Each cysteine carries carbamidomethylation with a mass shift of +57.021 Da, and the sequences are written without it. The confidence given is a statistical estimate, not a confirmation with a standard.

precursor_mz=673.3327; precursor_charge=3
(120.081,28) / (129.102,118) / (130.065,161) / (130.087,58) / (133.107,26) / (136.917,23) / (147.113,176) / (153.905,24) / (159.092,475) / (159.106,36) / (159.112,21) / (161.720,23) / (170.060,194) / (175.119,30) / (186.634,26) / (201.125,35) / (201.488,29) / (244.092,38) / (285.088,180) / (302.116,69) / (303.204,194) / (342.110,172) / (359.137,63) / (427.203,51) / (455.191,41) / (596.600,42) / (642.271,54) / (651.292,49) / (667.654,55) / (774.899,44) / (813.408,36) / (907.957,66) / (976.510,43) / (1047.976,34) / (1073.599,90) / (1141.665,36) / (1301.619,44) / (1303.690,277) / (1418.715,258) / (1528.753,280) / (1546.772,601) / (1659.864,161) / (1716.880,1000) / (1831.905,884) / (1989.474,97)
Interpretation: WDGLQDTEGRVTEVEGVK
Assignment confidence: 0.99
Close rivals: none close
Modified residues: none
Matched intensity: 76%
Bond coverage: 9 of 17
From protein: TBC1 domain family member 15 (LOC113497212, A0A7E5VVT0)
Residues: 294-311
Residues the ladder does not order: T7-E8, G9-E15, G16-V17
Matched peaks: y_16 = 1716.880 | y_17 = 1831.905 | y_14 = 1546.772 | immonium W = 159.092 | y_14-H2O = 1528.753 | y_12 = 1303.690 | y_13 = 1418.715 | y_3 = 303.204 | y_1 = 147.113 | y_15 = 1659.864 | y_1-H2O = 129.102 | y_10 = 1073.599 | b_2 = 302.116 | y_17-NH3²⁺ = 907.957 | b_3 = 359.137 | y_1-NH3 = 130.087 | precursor-NH3³⁺ = 667.654 | int. QD = 244.092 | int. VT = 201.125

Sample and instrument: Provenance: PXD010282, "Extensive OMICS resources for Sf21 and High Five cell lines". Species in the dataset: Spodoptera frugiperda and Trichoplusia ni. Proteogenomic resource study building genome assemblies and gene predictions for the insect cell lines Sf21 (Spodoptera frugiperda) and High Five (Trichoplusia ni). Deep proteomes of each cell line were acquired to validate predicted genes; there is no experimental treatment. Sample conditions: strain: High Five; material: cells; extract: tryptic peptides, high pH reversed-phase prefractionated; method: MaxQuant Andromeda peak list, HCD FTMS. Protein cleavage by trypsin. Note that fragments of known charge are reported as if singly charged.